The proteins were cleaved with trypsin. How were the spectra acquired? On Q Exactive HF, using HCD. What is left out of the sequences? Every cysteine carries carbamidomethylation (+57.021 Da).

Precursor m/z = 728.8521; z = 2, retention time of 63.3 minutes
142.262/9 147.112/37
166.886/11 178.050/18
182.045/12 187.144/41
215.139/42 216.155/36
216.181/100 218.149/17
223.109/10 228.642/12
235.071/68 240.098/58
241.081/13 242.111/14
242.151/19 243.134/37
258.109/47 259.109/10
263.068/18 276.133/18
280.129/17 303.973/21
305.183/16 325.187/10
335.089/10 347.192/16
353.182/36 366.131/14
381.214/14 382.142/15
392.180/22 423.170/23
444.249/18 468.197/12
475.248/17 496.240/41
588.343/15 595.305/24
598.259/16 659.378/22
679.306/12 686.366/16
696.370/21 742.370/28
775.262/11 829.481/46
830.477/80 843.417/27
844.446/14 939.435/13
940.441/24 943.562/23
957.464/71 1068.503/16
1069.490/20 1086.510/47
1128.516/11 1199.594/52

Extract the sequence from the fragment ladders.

The precursor ion (m/z 728.8521, charge 2+) has a neutral mass of 1455.690 Da.

y ladder (C-terminus first), start = water + proton (19.018):
y1 147.112: +128.094 = K
y2 218.149: +71.037 = A
y3 381.214: +163.065 = Y
y4 496.240: +115.026 = D
y5 595.305: +99.065 = V
y6 742.370: +147.065 = F
y7 843.417: +101.047 = T
y8 957.464: +114.047 = N
y9 1086.510: +129.046 = E
y10 1199.594: +113.084 = L/I
Whole peptide (MH+) minus the last y ion: 257.10 = a mass that would fit A + W, or C(+57.02) + P, or E + Q

That gives {257.10}LENTFVDYAK; these steps do not settle the rest. Mass does not tell L from I, so L stands for either.

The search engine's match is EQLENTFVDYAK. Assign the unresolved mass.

EQ weighs 257.101, for the gap of 257.10.
Whole peptide: calculated 1455.688 Da, measured 1455.690.

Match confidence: almost certain
Interpreted peaks:
147.112  y_1
218.149  y_2
240.098  b_2-H2O
241.081  b_2-NH3
258.109  b_2
353.182  b_3-H2O
381.214  y_3
496.240  y_4
595.305  y_5
742.370  y_6
843.417  y_7
940.441  y_8-NH3
957.464  y_8
1068.503  y_9-H2O
1069.490  y_9-NH3
1086.510  y_9
1199.594  y_10
Likely co-fragmented peptide: YSDM[Oxidation]IVAAIQAEK, 2+, precursor 727.86. Ions: y_3 347.192, b_3 366.131, y_4 475.248, y_8 829.481